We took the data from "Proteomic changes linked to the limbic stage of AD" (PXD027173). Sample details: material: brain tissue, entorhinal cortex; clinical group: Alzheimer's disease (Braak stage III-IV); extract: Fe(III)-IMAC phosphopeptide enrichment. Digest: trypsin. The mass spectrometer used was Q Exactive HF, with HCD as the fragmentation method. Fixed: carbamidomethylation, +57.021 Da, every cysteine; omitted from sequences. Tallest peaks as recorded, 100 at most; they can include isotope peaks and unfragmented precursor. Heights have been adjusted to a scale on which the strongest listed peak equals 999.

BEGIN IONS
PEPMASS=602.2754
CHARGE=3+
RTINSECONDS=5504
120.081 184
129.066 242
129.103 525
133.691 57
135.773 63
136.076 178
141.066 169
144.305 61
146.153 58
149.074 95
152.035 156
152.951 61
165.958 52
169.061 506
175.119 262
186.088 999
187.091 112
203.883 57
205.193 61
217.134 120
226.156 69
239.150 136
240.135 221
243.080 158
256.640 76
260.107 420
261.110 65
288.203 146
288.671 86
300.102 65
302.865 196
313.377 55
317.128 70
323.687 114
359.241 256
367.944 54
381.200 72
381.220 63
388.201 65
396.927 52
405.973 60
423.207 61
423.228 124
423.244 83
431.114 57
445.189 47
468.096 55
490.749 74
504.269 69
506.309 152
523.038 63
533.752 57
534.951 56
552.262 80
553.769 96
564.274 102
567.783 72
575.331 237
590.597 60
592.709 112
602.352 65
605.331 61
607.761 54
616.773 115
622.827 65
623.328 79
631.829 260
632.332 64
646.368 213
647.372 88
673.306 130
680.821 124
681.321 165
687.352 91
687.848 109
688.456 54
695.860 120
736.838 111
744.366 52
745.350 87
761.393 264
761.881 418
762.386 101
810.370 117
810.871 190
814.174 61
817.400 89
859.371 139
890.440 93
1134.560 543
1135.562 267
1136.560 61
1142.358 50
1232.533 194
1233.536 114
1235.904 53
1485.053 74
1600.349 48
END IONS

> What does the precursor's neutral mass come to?
Take the m/z, subtract 1.00728, multiply what remains by 3, and you get 1803.804 Da.

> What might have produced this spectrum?
GQMQKPFEDAS[Phospho]FALR, probability 99%

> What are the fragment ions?
120.081 is immonium F; 169.061 is b2-17; 175.119 is y1; 186.088 is b2; 187.091 is b2 isotope; 226.156 is KP internal; 260.107 is QM internal; 261.110 is QM internal isotope; 288.203 is y2; 300.102 is b3-17; 317.128 is b3; 323.687 is y6-98^2; 359.241 is y3; 381.200 is y7-98^2; 388.201 is MQK internal; 445.189 is b4; 506.309 is y4; 567.783 is y10-98^2; 575.331 is y5-98; 607.761 is y10-18^2; 616.773 is y10^2; 631.829 is y11-98^2; 632.332 is y11-98^2 isotope; 646.368 is y6-98; 647.372 is y6-98 isotope; 673.306 is y5; 680.821 is y11^2; 681.321 is y11^2 isotope; 695.860 is y12-98^2; 761.393 is y7-98; 810.370 is y13^2; 810.871 is y13^2 isotope; 817.400 is b7; 859.371 is y7; 890.440 is y8-98; 1134.560 is y10-98; 1135.562 is y10-98 isotope; 1136.560 is y10-98 2nd isotope; 1232.533 is y10; 1233.536 is y10 isotope

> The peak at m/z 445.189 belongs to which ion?
Peak m/z 445.189 -> b4: the first 4 residues (GQMQ), charge 1+.

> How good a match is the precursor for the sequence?
Calculation gives m/z 602.2745, hence an error of +1.6 ppm.

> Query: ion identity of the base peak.
Assignment for m/z 186.088: b2, i.e. the first 2 residues (GQ), charge 1+.